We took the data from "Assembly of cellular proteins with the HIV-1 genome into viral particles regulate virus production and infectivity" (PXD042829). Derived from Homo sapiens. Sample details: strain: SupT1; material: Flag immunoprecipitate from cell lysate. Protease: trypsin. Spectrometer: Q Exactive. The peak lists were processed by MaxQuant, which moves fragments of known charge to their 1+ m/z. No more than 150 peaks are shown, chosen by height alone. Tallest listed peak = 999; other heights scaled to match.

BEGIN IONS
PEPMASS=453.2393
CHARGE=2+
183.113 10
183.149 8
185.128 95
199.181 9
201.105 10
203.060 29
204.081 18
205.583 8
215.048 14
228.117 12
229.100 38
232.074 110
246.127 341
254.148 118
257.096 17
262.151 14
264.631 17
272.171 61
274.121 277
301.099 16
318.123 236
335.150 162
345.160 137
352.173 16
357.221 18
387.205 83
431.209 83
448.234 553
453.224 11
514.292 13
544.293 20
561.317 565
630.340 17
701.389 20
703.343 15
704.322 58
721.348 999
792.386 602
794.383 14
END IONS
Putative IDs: {"LAC[+57.0215]LLC[+57.0215]R": "99%"}
Modifications: carbamidomethylation on C3 and carbamidomethylation on C6
Elemental formula: C37H68N12O10S2
Precursor error: +2.0 ppm
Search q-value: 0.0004
Precursor neutral mass: 904.464 Da
Marked peaks:
mz,ion
185.128,b2
204.081,int. AC[+57.0215]-CO
232.074,int. AC[+57.0215]
246.127,int. C[+57.0215]L-CO
274.121,int. C[+57.0215]L
318.123,y2-NH3
335.150,y2
345.160,b3
387.205,int. C[+57.0215]LL
431.209,y3-NH3
448.234,y3
544.293,y4-NH3
561.317,y4
704.322,y5-NH3
721.348,y5
792.386,y6